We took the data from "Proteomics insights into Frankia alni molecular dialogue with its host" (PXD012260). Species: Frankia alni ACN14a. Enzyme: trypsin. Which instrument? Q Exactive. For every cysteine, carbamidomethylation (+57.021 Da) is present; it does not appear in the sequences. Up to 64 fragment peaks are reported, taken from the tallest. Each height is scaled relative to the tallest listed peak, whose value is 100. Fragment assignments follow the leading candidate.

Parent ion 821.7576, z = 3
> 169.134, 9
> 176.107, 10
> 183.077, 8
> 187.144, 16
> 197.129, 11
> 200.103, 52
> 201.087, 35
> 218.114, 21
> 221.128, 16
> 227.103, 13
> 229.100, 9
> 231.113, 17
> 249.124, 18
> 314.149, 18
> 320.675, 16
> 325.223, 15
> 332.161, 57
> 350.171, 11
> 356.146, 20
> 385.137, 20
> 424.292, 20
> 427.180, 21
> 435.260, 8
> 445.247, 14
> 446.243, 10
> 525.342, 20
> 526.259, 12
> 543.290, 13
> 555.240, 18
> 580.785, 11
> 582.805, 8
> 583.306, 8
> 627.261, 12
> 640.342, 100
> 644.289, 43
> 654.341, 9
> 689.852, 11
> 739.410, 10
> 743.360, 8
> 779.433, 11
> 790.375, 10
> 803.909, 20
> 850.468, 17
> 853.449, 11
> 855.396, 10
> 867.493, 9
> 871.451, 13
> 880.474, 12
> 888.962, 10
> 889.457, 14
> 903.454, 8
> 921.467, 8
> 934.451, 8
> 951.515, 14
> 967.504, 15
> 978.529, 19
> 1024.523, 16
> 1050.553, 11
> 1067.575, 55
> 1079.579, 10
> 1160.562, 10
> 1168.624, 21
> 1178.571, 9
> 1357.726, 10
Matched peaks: 200.103: y2-H2O; 201.087: y2-NH3; 218.114: y2; 221.128: a2; 231.113: b2-H2O; 249.124: b2; 325.223: internal PVK; 332.161: b3-H2O; 350.171: b3; 356.146: internal PEE; 424.292: internal PVKV; 427.180: internal PEEA; 445.247: b4-H2O; 555.240: internal PEEAQ; 627.261: y6-NH3; 644.289: y6; 743.360: y7; 790.375: b9-H2O; 853.449: y8-H2O; 871.451: y8; 903.454: b10-H2O; 921.467: b10; 1050.553: y10-NH3; 1067.575: y10; 1168.624: y11; 1178.571: b13-H2O
Suggested sequence: FTTIGGSGSLSTSVTPVKVPEEAQA
Assignment confidence: 0.90
Modified residues: none | Molecular formula: C107H175N27O39 | Intensity explained: 50% | Bond coverage: 9 of 24 | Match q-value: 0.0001 | Observed mass: 2462.251 Da | Residues whose order the peaks leave open: F1-T2, I4-L10, S11-V14, P16-V17, P20-A23, Q24-A25